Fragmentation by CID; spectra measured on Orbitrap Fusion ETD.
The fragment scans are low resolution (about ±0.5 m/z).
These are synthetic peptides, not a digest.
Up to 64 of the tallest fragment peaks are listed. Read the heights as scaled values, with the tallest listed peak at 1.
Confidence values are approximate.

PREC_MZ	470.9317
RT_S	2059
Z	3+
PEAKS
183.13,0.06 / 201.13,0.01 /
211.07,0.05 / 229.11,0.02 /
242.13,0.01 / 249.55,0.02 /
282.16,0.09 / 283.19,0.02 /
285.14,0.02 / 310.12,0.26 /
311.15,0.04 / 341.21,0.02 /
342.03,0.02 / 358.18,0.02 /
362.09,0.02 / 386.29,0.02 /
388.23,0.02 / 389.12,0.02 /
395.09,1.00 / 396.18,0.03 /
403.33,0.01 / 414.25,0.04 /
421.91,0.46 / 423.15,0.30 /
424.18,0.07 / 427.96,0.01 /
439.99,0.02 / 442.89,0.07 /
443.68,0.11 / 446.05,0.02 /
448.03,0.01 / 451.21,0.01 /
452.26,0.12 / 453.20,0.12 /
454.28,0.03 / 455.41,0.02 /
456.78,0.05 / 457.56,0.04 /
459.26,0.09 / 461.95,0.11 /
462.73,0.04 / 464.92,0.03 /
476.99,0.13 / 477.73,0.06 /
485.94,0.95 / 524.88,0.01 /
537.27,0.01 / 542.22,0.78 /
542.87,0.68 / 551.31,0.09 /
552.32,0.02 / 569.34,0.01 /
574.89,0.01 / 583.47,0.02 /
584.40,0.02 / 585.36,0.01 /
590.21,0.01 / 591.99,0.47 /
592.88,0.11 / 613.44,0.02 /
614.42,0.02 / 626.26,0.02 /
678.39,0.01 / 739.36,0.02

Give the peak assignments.
485.94 is y8^2, 542.22 is y9^2, 591.99 is y10^2, 395.09 is y10^3, 476.99 is y8-H2O^2, 211.07 is b2-H2O, 310.12 is b3-H2O, 421.91 is y7^2 or b7^2, 551.31 is b5-H2O or y5-H2O

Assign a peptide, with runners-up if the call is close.
EVVLQC[Carbamidomethyl]IATIHK, probability 99%

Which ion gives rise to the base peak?
The peak at m/z 395.09 is assigned to y10^3, which represents the last 10 residues (VLQCIATIHK), charge 3+.